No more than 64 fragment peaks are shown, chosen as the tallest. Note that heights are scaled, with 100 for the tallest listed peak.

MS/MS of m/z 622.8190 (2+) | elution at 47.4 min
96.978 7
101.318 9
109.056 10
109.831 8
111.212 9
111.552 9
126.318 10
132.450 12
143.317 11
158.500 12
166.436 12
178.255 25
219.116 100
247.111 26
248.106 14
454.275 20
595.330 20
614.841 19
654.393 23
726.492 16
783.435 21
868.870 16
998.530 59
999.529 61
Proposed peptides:
  M(+15.99)VSQETVAHVK - 0.90
Modifications: oxidation on M1 | Elemental formula: C52H89N15O18S | Theoretical neutral mass: 1243.6231 Da | Share of listed intensity explained: 59% | Bonds covered: 4 of 10 | Measured neutral mass: 1243.623 Da | Order not fixed by the main ion series: M1-V2, S3-Q4, T6-V7, A8-K11
Fragment assignments:
mz,ion
219.116,a2
247.111,b2
454.275,y4
654.393,y6
783.435,y7
998.530,y9
999.529,y9 isotope

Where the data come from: Conditions of this sample: organism: Saccharomyces cerevisiae. The peptides come from proteins digested with trypsin. Fragmentation = HCD.